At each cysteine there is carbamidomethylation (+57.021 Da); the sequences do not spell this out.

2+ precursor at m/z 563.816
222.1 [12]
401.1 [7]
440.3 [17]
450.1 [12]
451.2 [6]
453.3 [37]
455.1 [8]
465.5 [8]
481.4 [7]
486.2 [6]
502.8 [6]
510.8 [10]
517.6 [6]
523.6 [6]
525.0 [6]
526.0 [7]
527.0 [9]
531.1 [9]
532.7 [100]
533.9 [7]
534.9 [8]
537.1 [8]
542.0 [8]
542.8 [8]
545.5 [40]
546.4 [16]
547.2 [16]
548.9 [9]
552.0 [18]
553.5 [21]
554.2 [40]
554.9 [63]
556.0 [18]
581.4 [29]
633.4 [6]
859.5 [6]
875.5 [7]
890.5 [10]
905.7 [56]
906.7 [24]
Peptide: SK(+6)PNLPSESR(+6)
P(correct): 35%
Fragment assignments:
222.1 [12] <b2>
401.1 [7] <unknown>
440.3 [17] <unknown>
450.1 [12] <unknown>
451.2 [6] <unknown>
453.3 [37] <y8++>
455.1 [8] <unknown>
465.5 [8] <unknown>
481.4 [7] <unknown>
486.2 [6] <unknown>
502.8 [6] <unknown>
510.8 [10] <unknown>
517.6 [6] <unknown>
523.6 [6] <unknown>
525.0 [6] <unknown>
526.0 [7] <unknown>
527.0 [9] <unknown>
531.1 [9] <unknown>
532.7 [100] <unknown>
533.9 [7] <unknown>
534.9 [8] <unknown>
537.1 [8] <unknown>
542.0 [8] <unknown>
542.8 [8] <unknown>
545.5 [40] <unknown>
546.4 [16] <unknown>
547.2 [16] <unknown>
548.9 [9] <unknown>
552.0 [18] <unknown>
553.5 [21] <unknown>
554.2 [40] <unknown>
554.9 [63] <p-H2O++>
556.0 [18] <unknown>
581.4 [29] <y5>
633.4 [6] <unknown>
859.5 [6] <b8>
875.5 [7] <unknown>
890.5 [10] <unknown>
905.7 [56] <y8>
906.7 [24] <y8 13C>

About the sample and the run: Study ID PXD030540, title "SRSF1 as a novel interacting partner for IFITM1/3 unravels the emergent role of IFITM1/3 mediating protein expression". This one is from Homo sapiens. The study looks for protein interaction partners of IFITM1 in SiHa cervical cancer cells, to explain how IFITM1/3 support interferon gamma induced synthesis of proteins such as HLA-B. SBP-tagged IFITM1 or empty SBP vector was expressed in SILAC light or heavy labelled cells, and streptavidin pull-downs at 24 h and 48 h after transfection were mixed and analysed by LC-MS/MS. Sample details: strain: SiHa; material: cell lysate streptavidin pull-down eluate; time: 24 h after transfection; extract: streptavidin affinity purification; silac mix: SBP-IFITM1 pull-down vs SBP-empty vector pull-down. Cleaved with trypsin. Instrument used: LTQ Orbitrap Elite. Fragmentation used: CID. Fragment masses are of low resolution, good to about 0.5 m/z.